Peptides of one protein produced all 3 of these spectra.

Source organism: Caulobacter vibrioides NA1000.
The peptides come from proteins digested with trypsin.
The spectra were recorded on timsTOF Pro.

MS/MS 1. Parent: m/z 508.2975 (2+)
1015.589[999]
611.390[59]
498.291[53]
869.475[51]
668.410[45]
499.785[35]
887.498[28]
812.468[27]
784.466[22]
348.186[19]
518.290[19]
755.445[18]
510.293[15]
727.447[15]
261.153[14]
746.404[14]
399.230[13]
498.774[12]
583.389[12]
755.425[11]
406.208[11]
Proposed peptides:
  IREVIGSGGK	99%
Explained peaks:
- y3, 261.153
- y4, 348.186
- b3, 399.230
- precursor-NH3 2+, 499.785
- y6, 518.290
- a5, 583.389
- b5, 611.390
- b6, 668.410
- a7, 727.447
- y8, 746.404
- b7, 755.445
- a8, 784.466
- b8, 812.468
- b9, 869.475
- precursor, 1015.589

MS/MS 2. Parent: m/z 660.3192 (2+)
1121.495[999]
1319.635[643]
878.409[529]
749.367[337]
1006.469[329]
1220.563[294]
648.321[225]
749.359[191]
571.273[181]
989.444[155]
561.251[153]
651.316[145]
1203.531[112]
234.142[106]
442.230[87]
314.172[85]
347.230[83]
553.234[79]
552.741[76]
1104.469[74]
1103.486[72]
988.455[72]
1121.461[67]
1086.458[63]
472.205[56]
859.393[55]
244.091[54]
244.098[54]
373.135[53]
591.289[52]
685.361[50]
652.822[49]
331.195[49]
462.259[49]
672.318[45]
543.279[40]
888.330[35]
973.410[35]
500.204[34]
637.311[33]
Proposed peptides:
  VVDQETGEDLSK	99%
Explained peaks:
- y2, 234.142
- internal DQ, 244.091
- b3, 314.172
- y3, 347.230
- internal DQE, 373.135
- b4, 442.230
- y4, 462.259
- internal VDQE, 472.205
- a5, 543.279
- y10-NH3 2+, 552.741
- y10 2+, 561.251
- b5, 571.273
- y6, 648.321
- precursor-H2O 2+, 651.316
- b6, 672.318
- y7, 749.367
- y8, 878.409
- b9, 973.410
- y9-H2O, 988.455
- y9-NH3, 989.444
- y9, 1006.469
- y10-H2O, 1103.486
- y10-NH3, 1104.469
- y10, 1121.495
- y11-NH3, 1203.531
- y11, 1220.563
- precursor, 1319.635

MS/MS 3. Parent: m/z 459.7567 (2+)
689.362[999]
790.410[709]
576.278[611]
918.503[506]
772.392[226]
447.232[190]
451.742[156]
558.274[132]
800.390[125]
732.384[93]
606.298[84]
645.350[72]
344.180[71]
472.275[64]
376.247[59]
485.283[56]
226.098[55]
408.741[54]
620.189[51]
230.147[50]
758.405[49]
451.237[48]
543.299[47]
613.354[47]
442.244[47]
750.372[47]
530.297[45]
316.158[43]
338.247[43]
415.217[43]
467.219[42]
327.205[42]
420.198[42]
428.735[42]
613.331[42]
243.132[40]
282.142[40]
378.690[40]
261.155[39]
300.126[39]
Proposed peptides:
  KTIEWGGK	99%
Explained peaks:
- b2, 230.147
- internal IE, 243.132
- y3, 261.155
- internal TIE, 344.180
- y4, 447.232
- precursor-NH3 2+, 451.237
- b4, 472.275
- y5-H2O, 558.274
- y5, 576.278
- y6, 689.362
- b7, 772.392
- y7, 790.410
- precursor, 918.503

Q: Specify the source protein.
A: Polyribonucleotide nucleotidyltransferase (pnp, B8GWZ0).

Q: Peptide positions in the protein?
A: KTIEWGGK (7-14), IREVIGSGGK (567-576), VVDQETGEDLSK (693-704).

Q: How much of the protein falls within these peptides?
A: 30 of 712 residues covered (4%).